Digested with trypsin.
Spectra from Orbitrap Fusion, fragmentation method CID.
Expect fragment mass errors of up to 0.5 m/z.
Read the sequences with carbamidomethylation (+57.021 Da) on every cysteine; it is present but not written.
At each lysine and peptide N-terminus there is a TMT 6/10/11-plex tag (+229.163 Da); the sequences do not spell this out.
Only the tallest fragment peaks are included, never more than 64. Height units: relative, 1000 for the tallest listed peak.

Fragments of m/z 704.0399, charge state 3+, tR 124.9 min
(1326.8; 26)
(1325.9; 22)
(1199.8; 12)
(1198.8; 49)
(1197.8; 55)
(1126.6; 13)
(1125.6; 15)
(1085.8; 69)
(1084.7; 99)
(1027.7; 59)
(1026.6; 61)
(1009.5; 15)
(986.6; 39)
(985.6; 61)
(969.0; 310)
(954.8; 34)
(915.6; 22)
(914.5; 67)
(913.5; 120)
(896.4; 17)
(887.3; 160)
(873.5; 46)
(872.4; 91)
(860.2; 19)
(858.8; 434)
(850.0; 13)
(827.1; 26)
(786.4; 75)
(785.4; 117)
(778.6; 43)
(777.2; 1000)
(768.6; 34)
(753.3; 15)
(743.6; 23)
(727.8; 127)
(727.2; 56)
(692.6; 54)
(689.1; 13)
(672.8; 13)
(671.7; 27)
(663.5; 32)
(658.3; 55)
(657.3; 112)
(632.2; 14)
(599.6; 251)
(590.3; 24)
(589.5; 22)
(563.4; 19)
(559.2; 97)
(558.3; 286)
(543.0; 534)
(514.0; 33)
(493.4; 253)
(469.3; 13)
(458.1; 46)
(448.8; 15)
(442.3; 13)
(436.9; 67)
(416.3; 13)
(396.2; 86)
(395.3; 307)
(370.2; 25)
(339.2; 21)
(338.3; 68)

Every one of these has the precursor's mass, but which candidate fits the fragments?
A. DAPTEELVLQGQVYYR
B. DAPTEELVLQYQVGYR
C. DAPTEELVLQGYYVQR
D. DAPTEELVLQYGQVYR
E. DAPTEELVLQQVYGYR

(E)
Looking at matched b and y ions, we get 14 for A, 15 for B, 13 for C, 15 for D and 17 for E.

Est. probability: 99%
Assignments: b12++ (777.2) | b8++ (543.0) | b13++ (858.8) | b15++ (969.0) | y3 (395.3) | y4 (558.3) | b7++ (493.4) | b9++ (599.6) | b14++ (887.3) | b11++ (727.8) | y7 (913.5) | y6 (785.4) | y5 (657.3) | b8 (1084.7) | y4 M+1 (559.2) | b6 (872.4) | y3 M+1 (396.2) | y6 M+1 (786.4) | b8 M+1 (1085.8) | y2 (338.3) | y7 M+1 (914.5) | b7 (985.6) | y8 (1026.6) | y5 M+1 (658.3) | b9 (1197.8) | b9 M+1 (1198.8) | b6 M+1 (873.5) | b7 M+1 (986.6) | y8++ (514.0) | b10++ (663.5) | b9-H2O++ (590.3) | b5 (743.6) | b10 (1325.9) | y9 (1125.6) | y9 M+1 (1126.6) | b2 (416.3)